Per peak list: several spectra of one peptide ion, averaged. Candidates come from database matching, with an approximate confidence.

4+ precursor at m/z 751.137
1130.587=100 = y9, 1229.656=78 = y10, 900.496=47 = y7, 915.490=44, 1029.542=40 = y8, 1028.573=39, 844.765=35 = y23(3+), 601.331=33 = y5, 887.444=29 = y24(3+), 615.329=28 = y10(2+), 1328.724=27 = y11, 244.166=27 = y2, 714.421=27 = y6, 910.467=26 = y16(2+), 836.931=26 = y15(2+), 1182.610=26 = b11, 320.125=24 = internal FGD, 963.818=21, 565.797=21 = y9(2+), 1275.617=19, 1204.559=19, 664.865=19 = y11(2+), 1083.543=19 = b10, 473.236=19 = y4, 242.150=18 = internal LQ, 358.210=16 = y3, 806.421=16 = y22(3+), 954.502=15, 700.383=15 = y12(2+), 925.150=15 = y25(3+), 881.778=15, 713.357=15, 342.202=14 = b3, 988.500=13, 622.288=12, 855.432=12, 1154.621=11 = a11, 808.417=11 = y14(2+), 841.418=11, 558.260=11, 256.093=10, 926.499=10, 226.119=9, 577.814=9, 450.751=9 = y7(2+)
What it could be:
* LDLQN(deam)GRIDGVFGDTAVVTEWLKDNPK: 0.99
Modified residues: deamidation on N5
Chemical formula: C133H209N35O44
Monoisotopic mass: 3000.5193 Da
Intensity explained: 73%
Residues the ladder does not order: L1-D2, G6-G10, D14-T15, P26-K27

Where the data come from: Species: Escherichia coli. The peptide ions were fragmented by HCD.